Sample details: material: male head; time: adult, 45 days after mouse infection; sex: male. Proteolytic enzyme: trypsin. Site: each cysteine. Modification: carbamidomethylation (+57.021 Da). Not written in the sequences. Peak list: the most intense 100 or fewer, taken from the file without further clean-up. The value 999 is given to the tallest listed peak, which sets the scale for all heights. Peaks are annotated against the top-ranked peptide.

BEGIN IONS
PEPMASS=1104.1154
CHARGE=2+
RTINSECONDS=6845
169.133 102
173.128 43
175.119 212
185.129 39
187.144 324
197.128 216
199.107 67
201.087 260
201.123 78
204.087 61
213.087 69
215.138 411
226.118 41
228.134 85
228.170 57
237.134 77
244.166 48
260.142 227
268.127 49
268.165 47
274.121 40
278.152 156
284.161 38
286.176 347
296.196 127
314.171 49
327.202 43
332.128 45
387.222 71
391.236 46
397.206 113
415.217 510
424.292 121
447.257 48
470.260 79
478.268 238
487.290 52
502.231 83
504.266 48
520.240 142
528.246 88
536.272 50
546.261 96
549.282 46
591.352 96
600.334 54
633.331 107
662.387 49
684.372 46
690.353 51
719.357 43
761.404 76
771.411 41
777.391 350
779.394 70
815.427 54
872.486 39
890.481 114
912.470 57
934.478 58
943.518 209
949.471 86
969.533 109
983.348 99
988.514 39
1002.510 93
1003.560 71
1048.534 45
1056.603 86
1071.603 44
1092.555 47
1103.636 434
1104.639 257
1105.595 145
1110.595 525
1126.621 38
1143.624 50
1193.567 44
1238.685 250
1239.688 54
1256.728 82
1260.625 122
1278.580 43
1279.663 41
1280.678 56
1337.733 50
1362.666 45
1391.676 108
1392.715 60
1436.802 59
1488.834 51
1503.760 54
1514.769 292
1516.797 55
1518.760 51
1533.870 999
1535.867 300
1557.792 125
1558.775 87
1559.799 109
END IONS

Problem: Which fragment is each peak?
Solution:
  278.15 y2 +MK
  391.24 y3 +L
  478.27 y4 +S
  591.35 y5 +I
  662.39 y6 +A
  912.47 y8 +SY
  1110.60 y10 +PT
  1238.69 y11 +K
  1337.73 y12 +V
  1436.80 y13 +V
  1533.87 y14 +P
  215.14 b2 +TL
  286.18 b3 +A
  415.22 b4 +E
  546.26 b5 +M
  771.41 b7 +KP
  969.53 b9 +VV
  260.14 y2-H2O
  1092.56 y10-H2O
  988.51 y18-NH3++
  197.13 b2-H2O
  268.17 b3-H2O
  397.21 b4-H2O
  528.25 b5-H2O
  187.14 a2
  387.22 a4
  173.13 internal-IS-CO
  185.13 internal-LA
  199.11 internal-PT
  201.09 internal-AE
  201.12 internal-IS
  228.17 internal-VK
  296.20 internal-PVV
  314.17 internal-LAE
  327.20 internal-KPT
  332.13 internal-AEM
  424.29 internal-KPVV
  520.24 internal-PTSYA
  1239.69 y11 iso1

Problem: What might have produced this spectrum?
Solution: {"TLAEMKPVVKPTSYAISLMK": "firm, 99%"}

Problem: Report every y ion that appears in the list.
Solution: y2, y3, y4, y5, y6, y8, y10, y11, y12, y13 and y14.

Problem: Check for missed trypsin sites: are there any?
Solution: Count: 0.

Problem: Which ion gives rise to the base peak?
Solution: m/z 1533.870 represents y14, namely the last 14 residues (PVVKPTSYAISLMK), charge 1+.

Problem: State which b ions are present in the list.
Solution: b2, b3, b4, b5, b7 and b9.